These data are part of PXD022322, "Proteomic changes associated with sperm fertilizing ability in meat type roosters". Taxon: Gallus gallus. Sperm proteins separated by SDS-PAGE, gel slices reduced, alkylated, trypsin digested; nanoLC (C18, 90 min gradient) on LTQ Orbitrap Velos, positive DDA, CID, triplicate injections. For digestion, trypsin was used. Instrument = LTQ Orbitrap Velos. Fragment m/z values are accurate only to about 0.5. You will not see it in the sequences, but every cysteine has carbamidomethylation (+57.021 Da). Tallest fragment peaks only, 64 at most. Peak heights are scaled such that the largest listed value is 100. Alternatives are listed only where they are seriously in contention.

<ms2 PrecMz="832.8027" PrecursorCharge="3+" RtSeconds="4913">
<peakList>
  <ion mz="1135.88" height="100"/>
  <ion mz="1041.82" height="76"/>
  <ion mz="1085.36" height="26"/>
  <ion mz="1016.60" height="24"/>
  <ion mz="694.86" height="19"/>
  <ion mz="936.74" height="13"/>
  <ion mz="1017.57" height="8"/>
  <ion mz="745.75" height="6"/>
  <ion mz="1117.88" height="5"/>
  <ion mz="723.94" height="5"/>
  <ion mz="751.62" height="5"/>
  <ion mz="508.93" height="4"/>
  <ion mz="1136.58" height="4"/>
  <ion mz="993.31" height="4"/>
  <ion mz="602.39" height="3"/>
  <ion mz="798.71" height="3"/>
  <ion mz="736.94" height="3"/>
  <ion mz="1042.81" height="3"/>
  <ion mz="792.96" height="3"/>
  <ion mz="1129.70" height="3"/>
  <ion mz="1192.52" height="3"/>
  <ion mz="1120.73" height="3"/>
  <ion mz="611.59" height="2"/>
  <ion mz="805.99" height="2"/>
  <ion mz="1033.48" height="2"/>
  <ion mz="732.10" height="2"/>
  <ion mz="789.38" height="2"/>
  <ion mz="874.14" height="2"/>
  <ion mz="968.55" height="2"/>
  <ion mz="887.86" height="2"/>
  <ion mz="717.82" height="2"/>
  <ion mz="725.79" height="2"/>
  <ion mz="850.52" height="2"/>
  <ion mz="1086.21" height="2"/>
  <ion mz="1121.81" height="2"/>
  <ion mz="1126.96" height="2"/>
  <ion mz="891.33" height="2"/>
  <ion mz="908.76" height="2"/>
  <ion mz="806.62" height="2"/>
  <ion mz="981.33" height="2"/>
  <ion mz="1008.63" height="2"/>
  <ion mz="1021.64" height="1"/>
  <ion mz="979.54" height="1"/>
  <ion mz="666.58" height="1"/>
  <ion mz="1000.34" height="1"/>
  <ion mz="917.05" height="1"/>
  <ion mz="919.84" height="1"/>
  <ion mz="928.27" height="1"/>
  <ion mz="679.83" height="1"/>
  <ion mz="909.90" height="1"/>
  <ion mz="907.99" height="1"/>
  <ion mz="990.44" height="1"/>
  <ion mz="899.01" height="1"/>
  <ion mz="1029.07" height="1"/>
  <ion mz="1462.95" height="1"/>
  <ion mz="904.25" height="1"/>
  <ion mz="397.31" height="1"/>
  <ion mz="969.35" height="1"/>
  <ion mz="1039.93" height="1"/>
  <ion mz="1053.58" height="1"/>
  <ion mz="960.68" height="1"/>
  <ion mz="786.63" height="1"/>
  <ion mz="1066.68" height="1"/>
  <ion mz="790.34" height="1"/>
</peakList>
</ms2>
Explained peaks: [(1016.60, "y9"), (508.93, "y9(2+)"), (1129.70, "y10"), (936.74, "y17(2+)"), (993.31, "y18(2+)"), (1041.82, "y19(2+)"), (694.86, "y19(3+)"), (1085.36, "y20(2+)"), (723.94, "y20(3+)"), (1135.88, "y21(2+)"), (1192.52, "y22(2+)"), (1120.73, "b11-H2O"), (611.59, "b12-H2O(2+)"), (732.10, "b14-H2O(2+)"), (1017.57, "y9 isotope"), (1121.81, "b11-H2O isotope")]
Putative IDs:
1. LLTSPIGDIEVTQLPSPEALKFK, probability 99%
Mods: none | Elemental formula: C115H190N26O35 | Error: -1.0 ppm | Share of listed intensity explained: 75% | Bonds covered: 8 of 22 | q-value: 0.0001 | Protein's organism: Gallus gallus | Observed mass: 2495.386 Da